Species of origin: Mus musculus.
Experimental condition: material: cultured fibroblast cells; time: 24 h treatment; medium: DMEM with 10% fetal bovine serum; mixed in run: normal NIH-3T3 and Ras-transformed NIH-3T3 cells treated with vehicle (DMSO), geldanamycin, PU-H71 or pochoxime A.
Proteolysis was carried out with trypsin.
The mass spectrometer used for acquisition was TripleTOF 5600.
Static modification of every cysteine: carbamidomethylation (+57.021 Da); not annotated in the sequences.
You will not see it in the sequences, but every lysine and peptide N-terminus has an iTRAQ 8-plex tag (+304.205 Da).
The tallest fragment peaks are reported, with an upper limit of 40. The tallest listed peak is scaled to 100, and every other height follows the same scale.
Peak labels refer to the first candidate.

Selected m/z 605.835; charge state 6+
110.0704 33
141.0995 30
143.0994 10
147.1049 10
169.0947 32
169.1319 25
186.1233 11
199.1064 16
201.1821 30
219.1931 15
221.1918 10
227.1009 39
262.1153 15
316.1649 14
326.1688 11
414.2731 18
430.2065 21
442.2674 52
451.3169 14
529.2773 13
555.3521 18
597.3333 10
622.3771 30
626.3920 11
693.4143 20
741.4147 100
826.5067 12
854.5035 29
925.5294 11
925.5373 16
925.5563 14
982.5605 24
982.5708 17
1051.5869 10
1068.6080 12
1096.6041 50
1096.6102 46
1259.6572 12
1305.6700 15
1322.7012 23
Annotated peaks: 451.3169: y1, 622.3771: y3, 693.4143: y4, 442.2674: b1, 555.3521: b2, 626.3920: b3, 741.4147: b4, 854.5035: b5, 925.5373: b6, 982.5605: b7, 1096.6041: b8, 597.3333: b9++, 1322.7012: b10, 1096.6102: y19-NH3++, 1305.6700: b10-NH3, 414.2731: a1, 826.5067: a5, 1068.6080: a8, 169.0947: int. PA, 199.1064: int. PE-CO, 227.1009: int. PE, 316.1649: int. PAF, 326.1688: int. PEV, 430.2065: int. PAFN, 529.2773: int. PAFNV, 110.0704: immonium H
Sequences that fit:
1. HIADLAGNPEVILPVPAFNVINGGSHAGNK (confidence 0.90)
Mods: only the fixed ones | Calculated mass: 3628.9939 Da